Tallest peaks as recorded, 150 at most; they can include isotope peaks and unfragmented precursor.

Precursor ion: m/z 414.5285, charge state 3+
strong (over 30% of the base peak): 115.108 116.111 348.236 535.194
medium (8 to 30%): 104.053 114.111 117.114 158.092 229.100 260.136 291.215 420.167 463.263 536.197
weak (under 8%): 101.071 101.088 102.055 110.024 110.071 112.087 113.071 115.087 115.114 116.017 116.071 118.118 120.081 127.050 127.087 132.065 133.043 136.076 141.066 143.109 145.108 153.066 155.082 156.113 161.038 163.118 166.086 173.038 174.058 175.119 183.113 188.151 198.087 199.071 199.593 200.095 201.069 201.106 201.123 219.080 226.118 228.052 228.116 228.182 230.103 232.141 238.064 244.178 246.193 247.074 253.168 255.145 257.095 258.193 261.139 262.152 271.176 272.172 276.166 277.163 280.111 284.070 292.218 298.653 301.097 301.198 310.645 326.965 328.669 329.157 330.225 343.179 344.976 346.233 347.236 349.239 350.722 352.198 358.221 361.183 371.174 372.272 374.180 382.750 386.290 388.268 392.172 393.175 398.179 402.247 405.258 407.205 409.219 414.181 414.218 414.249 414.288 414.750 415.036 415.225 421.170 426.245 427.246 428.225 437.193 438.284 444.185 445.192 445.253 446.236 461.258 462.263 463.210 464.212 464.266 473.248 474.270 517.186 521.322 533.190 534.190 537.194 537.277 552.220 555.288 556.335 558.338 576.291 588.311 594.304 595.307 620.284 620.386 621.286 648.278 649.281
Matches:
1. [iTRAQ4plex]-DC[Carbamidomethyl]DIMDGK[iTRAQ4plex] (99%)
Modifications: an iTRAQ 4-plex tag on the N-terminus, carbamidomethylation on C2 and an iTRAQ 4-plex tag on K8
Molecular formula: C44[13C]6H84N12[15N]2O18S2
Theoretical neutral mass: 1240.5671 Da
Precursor mass error: -2.8 ppm
Share of listed intensity explained: 66%
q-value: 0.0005
Source protein: Tubulin polymerization-promoting protein family member 2 (Tppp2, Q0P5Y3)
Residues: 36-43
Taxon: Mus musculus
Residues the ladder does not order: none
Peak labels:
291.215	y1
348.236	y2
463.263	y3
594.304	y4
260.136	b1
420.167	b2
535.194	b3
648.278	b4
330.225	y2-H2O
445.253	y3-H2O
446.236	y3-NH3
576.291	y4-H2O
517.186	b3-H2O
232.141	a1
392.172	a2
620.284	a4
219.080	internal MD-CO
247.074	internal MD
104.053	immonium M
133.043	immonium C(cam)
145.108	intact tag
114.111	tag reporter
115.108	tag reporter
115.114	tag reporter
116.111	tag reporter
117.114	tag reporter
118.118	tag reporter isotope
261.139	b1 isotope
292.218	y1 isotope
349.239	y2 isotope
393.175	a2 isotope
421.170	b2 isotope
464.266	y3 isotope
536.197	b3 isotope
595.307	y4 isotope
621.286	a4 isotope
649.281	b4 isotope

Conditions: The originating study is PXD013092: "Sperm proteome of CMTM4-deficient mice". The sample was sourced from Mus musculus. Sample details: material: sperm; itraq mix: Cmtm4 knockout and wild type. Proteolysis was carried out with trypsin. Instrument for these spectra: Q Exactive.